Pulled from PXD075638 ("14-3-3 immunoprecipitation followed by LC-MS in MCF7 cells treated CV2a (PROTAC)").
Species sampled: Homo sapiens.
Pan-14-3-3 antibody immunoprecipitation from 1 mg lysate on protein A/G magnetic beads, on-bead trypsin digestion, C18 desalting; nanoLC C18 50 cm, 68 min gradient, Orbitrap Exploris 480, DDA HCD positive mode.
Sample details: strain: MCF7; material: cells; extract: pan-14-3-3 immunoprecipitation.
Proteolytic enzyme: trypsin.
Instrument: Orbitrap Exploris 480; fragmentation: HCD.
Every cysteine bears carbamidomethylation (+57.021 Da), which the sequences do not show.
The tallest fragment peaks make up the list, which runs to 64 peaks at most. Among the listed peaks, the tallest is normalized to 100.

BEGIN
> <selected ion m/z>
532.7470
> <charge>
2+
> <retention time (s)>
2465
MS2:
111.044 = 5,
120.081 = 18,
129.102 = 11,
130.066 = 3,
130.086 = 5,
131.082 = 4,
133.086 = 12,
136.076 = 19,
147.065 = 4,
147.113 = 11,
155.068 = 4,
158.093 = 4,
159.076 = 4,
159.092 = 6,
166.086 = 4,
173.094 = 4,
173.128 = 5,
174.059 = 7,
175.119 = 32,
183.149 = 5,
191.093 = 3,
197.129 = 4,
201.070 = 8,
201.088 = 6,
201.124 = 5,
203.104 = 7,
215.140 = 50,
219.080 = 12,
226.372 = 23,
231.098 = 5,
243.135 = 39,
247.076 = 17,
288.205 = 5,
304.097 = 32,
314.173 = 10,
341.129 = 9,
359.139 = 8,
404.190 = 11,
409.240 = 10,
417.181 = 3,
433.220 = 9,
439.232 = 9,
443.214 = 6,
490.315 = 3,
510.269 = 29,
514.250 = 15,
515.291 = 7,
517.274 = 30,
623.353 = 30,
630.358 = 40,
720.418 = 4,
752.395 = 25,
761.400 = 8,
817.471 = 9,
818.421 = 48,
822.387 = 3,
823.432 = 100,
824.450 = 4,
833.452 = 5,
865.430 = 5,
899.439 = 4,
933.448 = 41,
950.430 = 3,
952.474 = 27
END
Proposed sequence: MN[Deamidated]GMLLNDR
Probability correct: 99%
Calculated monoisotopic mass: 1063.4791 Da
Precursor mass error: +0.4 ppm
Observed mass: 1063.479 Da
Fragment assignments:
175.119,y1
404.190,y3
517.274,y4
630.358,y5
761.400,y6
818.421,y7
933.448,y8
247.076,b2
304.097,b3
158.093,y1-NH3
219.080,a2
417.181,internal N[Deamidated]GML